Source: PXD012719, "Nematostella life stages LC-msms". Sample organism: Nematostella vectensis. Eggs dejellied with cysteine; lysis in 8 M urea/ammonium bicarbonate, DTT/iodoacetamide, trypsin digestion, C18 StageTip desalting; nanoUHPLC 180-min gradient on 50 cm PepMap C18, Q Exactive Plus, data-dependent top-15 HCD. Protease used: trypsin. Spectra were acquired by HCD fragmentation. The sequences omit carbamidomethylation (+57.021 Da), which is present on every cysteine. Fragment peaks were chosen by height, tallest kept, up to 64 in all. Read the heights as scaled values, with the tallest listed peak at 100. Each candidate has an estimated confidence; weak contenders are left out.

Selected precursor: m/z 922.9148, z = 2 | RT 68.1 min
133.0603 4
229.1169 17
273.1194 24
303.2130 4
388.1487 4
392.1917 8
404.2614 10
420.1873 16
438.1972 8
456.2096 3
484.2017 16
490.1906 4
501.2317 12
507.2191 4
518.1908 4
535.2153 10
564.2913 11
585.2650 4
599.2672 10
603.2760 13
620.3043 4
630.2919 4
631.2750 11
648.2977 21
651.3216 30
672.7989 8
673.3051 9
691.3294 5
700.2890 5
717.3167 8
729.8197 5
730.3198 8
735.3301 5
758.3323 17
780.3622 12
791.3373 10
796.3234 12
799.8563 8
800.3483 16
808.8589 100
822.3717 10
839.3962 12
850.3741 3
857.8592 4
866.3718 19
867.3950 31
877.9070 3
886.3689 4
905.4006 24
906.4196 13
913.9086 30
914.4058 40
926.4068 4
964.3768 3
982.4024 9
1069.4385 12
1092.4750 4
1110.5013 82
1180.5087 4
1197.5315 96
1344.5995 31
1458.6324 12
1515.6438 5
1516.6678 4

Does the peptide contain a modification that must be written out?
No reportable modification.

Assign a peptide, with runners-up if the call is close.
{"LDTGNFSWGSESCTRK": "99%"}

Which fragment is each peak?
ion	m/z
b2	229.1169
int. TGN	273.1194
y2	303.2130
y3	404.2614
int. TGNF	420.1873
b5-NH3	484.2017
b5	501.2317
y4	564.2913
y10²⁺	599.2672
a6	620.3043
b6-H2O	630.2919
b6-NH3	631.2750
b6	648.2977
y5	651.3216
y11²⁺	672.7989
y11²⁺+i	673.3051
b7-H2O	717.3167
y12²⁺	729.8197
y12²⁺+i	730.3198
b7	735.3301
y13²⁺	758.3323
y6	780.3622
y14-H2O²⁺	799.8563
y14-NH3²⁺	800.3483
y14²⁺	808.8589
y7-NH3	850.3741
y15-NH3²⁺	857.8592
y15²⁺	866.3718
y7	867.3950
y8-H2O	906.4196
precursor-H2O²⁺	913.9086
precursor-NH3²⁺	914.4058
y9-H2O	1092.4750
y9	1110.5013
y10-NH3	1180.5087
y10	1197.5315
y11	1344.5995
y12	1458.6324
y13	1515.6438

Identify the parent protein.
40S ribosomal protein S8 (NEMVEDRAFT_v1g195152, A7T0C1), residues 60 to 75.